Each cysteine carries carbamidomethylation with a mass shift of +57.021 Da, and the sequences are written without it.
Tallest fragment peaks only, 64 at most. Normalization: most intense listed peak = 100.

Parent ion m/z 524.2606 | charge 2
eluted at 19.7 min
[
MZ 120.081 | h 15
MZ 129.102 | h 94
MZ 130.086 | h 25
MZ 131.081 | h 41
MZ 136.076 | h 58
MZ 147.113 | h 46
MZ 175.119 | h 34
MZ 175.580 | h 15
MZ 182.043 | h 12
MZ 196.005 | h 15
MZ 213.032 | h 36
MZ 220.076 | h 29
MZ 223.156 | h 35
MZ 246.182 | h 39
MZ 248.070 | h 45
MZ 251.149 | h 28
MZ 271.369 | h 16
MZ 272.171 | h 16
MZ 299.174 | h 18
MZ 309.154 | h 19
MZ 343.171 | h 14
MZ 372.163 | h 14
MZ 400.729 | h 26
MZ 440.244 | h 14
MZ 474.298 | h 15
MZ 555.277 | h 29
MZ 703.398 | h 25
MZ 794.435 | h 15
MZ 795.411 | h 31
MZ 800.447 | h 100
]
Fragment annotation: y(1)-18 at 129.102; y(1)-17 at 130.086; y(1) at 147.113; a(2) at 220.076; y(2) at 246.182; b(2) at 248.070; y(7)^2 at 400.729; y(4) at 474.298; int(PTQLD) at 555.277; y(6) at 703.398; y(7) at 800.447
Best candidate: SCPTQLDVK
Conf.: secure
Other possibilities: none found
Mods: only the fixed ones; Calculated monoisotopic mass: 1046.5066 Da; Error: +0.0 ppm; Matched intensity: 51%; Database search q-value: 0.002

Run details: Cleavage enzyme: trypsin. The peptides were measured on Q Exactive HF.